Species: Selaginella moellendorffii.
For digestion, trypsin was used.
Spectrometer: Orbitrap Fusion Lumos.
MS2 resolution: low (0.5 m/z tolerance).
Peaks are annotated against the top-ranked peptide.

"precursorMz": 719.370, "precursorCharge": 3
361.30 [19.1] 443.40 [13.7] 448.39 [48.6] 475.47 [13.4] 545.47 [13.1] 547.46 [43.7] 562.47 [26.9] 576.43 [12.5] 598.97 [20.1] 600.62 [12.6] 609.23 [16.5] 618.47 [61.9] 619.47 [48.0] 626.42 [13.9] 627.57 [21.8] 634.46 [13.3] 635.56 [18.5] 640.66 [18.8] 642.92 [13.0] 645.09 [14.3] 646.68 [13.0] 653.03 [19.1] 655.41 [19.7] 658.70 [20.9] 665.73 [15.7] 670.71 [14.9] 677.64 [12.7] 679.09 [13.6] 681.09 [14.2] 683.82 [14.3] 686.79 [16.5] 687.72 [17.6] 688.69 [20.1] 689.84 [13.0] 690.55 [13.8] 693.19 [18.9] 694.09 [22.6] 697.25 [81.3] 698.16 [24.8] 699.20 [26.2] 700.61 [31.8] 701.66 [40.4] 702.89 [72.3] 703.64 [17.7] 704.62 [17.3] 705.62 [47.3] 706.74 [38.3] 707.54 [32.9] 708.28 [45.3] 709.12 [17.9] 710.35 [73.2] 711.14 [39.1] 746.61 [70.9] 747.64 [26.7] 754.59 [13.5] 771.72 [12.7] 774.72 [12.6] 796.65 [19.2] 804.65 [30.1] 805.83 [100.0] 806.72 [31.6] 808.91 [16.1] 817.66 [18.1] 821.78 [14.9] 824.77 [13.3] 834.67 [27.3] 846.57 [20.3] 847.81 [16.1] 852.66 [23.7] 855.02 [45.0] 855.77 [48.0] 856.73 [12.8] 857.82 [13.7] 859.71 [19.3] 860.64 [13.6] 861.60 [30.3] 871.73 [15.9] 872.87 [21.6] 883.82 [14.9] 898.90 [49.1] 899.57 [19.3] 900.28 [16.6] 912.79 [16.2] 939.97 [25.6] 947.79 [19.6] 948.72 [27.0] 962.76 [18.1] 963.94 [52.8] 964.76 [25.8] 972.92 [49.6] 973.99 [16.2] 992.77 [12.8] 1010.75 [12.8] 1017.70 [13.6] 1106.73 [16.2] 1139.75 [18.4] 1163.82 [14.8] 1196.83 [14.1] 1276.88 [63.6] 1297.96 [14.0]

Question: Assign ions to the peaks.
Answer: 361.30 [y3]; 448.39 [y4]; 547.46 [y5]; 598.97 [b11++]; 618.47 [y6]; 653.03 [y13++]; 697.25 [b13-H2O++]; 746.61 [y7]; 747.64 [y7 13C]; 805.83 [b15++]; 817.66 [y16++]; 852.66 [b7]; 855.02 [b16++]; 859.71 [y8]; 860.64 [y8 13C]; 898.90 [b17++ or y17++]; 972.92 [y18++]; 1010.75 [b9]; 1017.70 [y10]; 1139.75 [b10]; 1196.83 [b11]

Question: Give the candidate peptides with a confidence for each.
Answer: LVFYSLESAEGTIQAVSDAR
P(correct): 99%

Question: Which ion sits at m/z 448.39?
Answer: m/z 448.39, ion y4, the last 4 residues (SDAR), charge 1+.

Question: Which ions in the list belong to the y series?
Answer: y3, y4, y5, y6, y7, y8, y10, y13, y16 and y18.

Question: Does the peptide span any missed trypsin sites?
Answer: Zero.